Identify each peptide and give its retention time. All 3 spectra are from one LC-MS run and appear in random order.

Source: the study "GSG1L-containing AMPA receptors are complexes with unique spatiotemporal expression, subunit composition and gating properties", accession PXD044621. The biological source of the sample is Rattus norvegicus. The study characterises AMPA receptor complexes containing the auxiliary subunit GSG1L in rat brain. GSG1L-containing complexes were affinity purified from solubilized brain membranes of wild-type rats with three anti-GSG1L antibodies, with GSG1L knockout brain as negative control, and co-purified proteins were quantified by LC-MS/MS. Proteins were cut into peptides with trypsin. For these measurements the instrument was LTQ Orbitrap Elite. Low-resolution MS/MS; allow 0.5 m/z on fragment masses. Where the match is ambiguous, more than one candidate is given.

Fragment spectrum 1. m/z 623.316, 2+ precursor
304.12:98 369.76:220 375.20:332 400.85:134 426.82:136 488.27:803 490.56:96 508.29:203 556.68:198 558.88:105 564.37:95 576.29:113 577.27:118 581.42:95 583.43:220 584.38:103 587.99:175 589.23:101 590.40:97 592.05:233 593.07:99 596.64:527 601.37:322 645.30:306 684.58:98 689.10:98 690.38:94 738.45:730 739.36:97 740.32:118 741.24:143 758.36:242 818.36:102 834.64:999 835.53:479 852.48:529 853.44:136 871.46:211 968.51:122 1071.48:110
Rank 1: [+27.9949]-TTYNHLLAER
P(correct): 85%
Also possible: none
Labelled peaks: 488.27 [y4], 738.45 [y6], 852.48 [y7], 375.20 [y3], 601.37 [y5], 645.30 [b5], 758.36 [b6], 369.76 [y6^2], 871.46 [b7], 508.29 [b4 or y8^2], 741.24 [b6-17], 426.82 [y7^2], 740.32 [b6-18], 1071.48 [b9], 558.88 [y9^2], 304.12 [y2], 739.36 [y6 iso1]
tR = 43.1 min

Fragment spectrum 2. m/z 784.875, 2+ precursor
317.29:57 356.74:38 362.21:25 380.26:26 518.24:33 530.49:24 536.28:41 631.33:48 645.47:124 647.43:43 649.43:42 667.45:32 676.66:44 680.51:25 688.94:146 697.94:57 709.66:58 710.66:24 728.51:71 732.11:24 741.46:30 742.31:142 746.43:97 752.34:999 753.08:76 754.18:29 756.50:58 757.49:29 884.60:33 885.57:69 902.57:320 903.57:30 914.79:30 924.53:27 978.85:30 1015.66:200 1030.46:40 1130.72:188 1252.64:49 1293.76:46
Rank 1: SSTYDLQES[+27.9949]NVGLK
P(correct): 90%
Also possible: none
Labelled peaks: 902.57 [y8], 1015.66 [y9], 1130.72 [y10], 688.94 [y12-18^2], 645.47 [y6], 885.57 [y8-17], 756.50 [y7-18], 317.29 [y3], 697.94 [y12^2], 1252.64 [b11], 1293.76 [y11], 647.43 [y11^2], 649.43 [b6-18], 536.28 [b5-18], 884.60 [y8-18], 667.45 [b6], 741.46 [y13^2], 903.57 [y8 iso1], 924.53 [b8], 530.49 [y5]
tR = 44.8 min

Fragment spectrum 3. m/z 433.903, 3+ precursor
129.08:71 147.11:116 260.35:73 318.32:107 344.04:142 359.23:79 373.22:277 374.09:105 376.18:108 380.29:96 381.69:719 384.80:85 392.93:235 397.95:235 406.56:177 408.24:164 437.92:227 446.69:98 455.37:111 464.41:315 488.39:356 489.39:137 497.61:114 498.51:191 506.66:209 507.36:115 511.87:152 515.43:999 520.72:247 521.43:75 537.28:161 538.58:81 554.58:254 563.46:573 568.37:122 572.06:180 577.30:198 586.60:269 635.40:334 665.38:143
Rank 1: [+27.9949]-ELHEKFDLLK
P(correct): 90%
Also possible: none
Labelled peaks: 515.43 [y8^2], 381.69 [y9^3], 488.39 [y4], 635.40 [y5], 464.41 [b7^2], 373.22 [y3 or y6-18^2], 520.72 [b8^2], 577.30 [b9^2], 572.06 [y9^2], 408.24 [b3], 537.28 [b4], 511.87 [b8-18^2], 665.38 [b5], 489.39 [y4 iso1], 568.37 [b9-18^2], 147.11 [y1], 455.37 [b7-18^2], 318.32 [y5^2], 380.29 [a3], 260.35 [y2], 129.08 [y1-18]
tR = 50.6 min